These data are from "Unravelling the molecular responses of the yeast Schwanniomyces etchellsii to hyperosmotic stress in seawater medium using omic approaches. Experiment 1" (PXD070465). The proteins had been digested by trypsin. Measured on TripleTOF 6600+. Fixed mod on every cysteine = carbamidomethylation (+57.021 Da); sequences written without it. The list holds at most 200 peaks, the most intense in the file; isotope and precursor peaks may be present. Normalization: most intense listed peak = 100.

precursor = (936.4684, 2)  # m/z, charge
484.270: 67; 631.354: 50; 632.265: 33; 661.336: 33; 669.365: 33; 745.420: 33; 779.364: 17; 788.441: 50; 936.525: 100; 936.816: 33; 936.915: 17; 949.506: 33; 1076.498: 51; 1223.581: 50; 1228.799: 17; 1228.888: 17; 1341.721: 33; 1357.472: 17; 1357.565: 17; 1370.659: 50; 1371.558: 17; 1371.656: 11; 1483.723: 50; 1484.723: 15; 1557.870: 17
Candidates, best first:
  SSITLFFECPEAVMLK | 0.90
Mods: only the fixed ones; Chemical formula: C85H134N18O25S2; Monoisotopic mass: 1870.9209 Da; Share of listed intensity explained: 40%; Backbone bonds with an ion: 4 of 15
Matched peaks:
m/z 484.270: b5-H2O
m/z 1076.498: y9
m/z 631.354: b6-H2O
m/z 1223.581: y10
m/z 1370.659: y11
m/z 1483.723: y12
m/z 1484.723: y12 13C
m/z 1371.656: y11 13C